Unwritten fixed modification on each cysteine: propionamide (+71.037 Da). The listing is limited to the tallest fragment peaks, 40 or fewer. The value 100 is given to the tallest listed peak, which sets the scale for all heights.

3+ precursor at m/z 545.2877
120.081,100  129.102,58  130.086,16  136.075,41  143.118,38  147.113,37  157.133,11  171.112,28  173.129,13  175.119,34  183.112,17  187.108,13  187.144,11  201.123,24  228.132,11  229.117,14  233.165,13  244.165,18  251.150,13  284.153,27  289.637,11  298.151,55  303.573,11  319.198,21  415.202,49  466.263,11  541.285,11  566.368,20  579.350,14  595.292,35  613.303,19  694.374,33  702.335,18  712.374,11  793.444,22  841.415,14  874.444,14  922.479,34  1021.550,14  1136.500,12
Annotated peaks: [(120.081, "F immonium"), (129.102, "y1-H2O"), (298.151, "b6-H2O^2"), (415.202, "b4"), (147.113, "y1"), (595.292, "b6-H2O"), (922.479, "y8"), (694.374, "y6"), (201.123, "y2-NH3"), (793.444, "y7"), (319.198, "y3"), (613.303, "b6"), (130.086, "y1-NH3"), (229.117, "internal-VE"), (579.350, "y5"), (1021.550, "y9"), (841.415, "b8"), (466.263, "y4"), (712.374, "b7")]
First choice: SRGNPTVEVDLFTAK (confidence 99%)
Elemental formula: C71H116N20O24 | Theoretical neutral mass: 1632.8471 Da | Precursor mass error: -3.6 ppm | Cleavages seen: 9 of 14 | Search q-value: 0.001

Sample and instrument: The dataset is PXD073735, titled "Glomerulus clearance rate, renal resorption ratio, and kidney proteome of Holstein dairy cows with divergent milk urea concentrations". The sample comes from Bos taurus. Conditions of this sample: strain: German Holstein; material: kidney cortex and medulla; medium: total mixed ration, 15% crude protein. Peptides were generated by digestion with trypsin. Which instrument? Q Exactive HF.